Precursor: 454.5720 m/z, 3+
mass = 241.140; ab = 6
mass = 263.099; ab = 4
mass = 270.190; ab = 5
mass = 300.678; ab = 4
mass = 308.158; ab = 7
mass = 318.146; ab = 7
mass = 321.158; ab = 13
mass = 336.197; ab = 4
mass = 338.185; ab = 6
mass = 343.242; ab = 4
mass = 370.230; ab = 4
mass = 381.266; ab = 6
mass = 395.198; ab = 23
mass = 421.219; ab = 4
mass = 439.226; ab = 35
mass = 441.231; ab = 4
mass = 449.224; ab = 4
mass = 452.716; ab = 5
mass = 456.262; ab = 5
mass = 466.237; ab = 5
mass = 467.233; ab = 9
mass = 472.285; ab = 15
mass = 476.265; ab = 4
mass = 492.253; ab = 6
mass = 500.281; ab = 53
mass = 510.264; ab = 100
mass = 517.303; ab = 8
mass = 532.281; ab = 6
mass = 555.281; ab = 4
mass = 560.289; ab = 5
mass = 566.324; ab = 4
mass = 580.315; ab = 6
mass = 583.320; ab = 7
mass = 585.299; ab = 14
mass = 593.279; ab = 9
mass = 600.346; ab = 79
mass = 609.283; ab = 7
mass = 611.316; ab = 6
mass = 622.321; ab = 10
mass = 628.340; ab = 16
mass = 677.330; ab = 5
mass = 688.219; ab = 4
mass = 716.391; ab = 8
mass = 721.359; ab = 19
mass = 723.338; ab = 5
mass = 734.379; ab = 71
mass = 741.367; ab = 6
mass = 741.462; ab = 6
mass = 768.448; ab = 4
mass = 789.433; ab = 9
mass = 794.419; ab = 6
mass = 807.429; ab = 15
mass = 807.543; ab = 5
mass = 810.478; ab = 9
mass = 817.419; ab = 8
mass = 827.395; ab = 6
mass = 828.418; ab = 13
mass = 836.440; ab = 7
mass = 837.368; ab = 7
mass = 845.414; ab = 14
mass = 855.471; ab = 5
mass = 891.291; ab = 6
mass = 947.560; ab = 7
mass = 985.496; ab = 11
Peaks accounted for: 270.190 (internal RL) | 321.158 (y2-NH3) | 338.185 (y2) | 343.242 (a3) | 421.219 (y3-H2O) | 439.226 (y3) | 472.285 (a4) | 492.253 (y4-H2O) | 500.281 (b4) | 510.264 (y4) | 585.299 (b10-H2O 2+) | 600.346 (a5) | 611.316 (b5-NH3) | 622.321 (y10-NH3 2+) | 628.340 (b5) | 721.359 (b6-H2O) | 734.379 (y6) | 845.414 (y7-NH3)
Candidate: TRLEQE(-h2o)IATYR
Probability: 90%
Formula: C59H96N18O19; Calculated mass: 1360.7099 Da; Error: -11.5 ppm; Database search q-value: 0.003; Neutral mass: 1360.694 Da

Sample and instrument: The sample derives from Homo sapiens. Conditions of this sample: material: esophageal biopsy. The protein sample was treated with trypsin for digestion. Acquired on timsTOF Pro 2.